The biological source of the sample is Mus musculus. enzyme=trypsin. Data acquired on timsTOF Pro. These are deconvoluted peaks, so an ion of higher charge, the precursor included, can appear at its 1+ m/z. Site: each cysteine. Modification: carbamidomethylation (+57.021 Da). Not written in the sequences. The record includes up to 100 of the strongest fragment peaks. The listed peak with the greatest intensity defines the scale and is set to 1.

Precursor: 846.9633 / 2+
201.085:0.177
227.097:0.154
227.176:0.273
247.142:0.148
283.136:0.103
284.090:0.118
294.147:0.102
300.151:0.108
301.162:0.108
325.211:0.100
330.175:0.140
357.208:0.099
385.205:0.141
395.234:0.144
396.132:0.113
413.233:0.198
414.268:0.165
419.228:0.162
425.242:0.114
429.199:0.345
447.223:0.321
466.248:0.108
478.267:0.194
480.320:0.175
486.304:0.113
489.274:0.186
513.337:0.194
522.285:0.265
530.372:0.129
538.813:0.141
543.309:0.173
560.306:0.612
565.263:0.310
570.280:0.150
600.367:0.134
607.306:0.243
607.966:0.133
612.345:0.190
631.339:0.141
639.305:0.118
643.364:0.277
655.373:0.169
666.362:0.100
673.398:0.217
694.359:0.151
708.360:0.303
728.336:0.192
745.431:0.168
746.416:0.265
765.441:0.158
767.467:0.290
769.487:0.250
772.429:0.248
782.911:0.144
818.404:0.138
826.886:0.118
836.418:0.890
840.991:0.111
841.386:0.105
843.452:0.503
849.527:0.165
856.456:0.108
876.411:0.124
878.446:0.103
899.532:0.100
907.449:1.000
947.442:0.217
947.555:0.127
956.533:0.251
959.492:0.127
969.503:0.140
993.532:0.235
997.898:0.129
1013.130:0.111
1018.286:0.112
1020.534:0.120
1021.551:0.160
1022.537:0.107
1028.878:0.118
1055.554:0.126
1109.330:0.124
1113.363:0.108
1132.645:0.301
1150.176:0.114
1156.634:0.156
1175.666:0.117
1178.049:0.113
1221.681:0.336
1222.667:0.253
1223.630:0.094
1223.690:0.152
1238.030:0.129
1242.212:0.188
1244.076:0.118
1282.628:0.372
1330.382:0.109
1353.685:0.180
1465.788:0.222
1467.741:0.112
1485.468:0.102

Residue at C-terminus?
K, lysine.

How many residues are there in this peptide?
It contains 15 residues.

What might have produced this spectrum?
* ILLAN(deam)FLAQTEALM(ox)K, 98%

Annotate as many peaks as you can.
y_2 at 294.147 | y_4 at 478.267 | y_5 at 607.306 | y_6 at 708.360 | y_7 at 836.418 | y_8 at 907.449 | y_9 at 1020.534 | y_11 at 1282.628 | y_12 at 1353.685 | b_2 at 227.176 | b_6 at 673.398 | y_4-CH4SO at 414.268 | y_5-CH4SO at 543.309 | y_7-H2O at 818.404 | y_8-CH4SO at 843.452 | y_9-CH4SO at 956.533 | b_6-H2O at 655.373 | int LAN(deam)F at 447.223

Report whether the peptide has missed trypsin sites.
Zero missed sites.